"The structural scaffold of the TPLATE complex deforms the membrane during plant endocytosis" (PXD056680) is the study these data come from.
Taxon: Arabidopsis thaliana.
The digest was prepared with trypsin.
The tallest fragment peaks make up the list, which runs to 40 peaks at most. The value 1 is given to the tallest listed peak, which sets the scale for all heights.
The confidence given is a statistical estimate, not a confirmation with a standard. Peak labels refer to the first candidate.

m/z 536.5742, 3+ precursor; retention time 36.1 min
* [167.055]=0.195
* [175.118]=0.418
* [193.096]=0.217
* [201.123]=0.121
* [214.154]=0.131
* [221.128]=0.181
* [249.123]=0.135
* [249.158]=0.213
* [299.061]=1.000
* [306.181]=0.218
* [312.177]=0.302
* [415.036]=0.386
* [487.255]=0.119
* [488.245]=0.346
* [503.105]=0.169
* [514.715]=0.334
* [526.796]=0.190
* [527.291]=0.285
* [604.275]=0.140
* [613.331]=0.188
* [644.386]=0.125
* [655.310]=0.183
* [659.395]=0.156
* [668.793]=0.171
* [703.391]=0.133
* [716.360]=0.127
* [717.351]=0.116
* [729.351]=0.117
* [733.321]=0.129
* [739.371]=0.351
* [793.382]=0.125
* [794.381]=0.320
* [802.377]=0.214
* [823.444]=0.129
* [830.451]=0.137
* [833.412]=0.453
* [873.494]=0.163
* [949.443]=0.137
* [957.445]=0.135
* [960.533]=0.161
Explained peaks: 175.12 y1 | 312.18 y2 | 802.38 y6 | 655.31 y5 | 668.79 y11++ | 949.44 y7 | 733.32 y12++
Top hit: AAEGNTDFFEVDHR (prob. 0.99)
Calculated monoisotopic mass: 1606.7012 Da | Precursor mass error: -0.3 ppm | Cleavages seen: 7 of 13 | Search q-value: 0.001 | Neutral mass: 1606.701 Da | Specificity: one end was not made by the enzyme | Residues the ladder does not order: G4-D7, E10-D12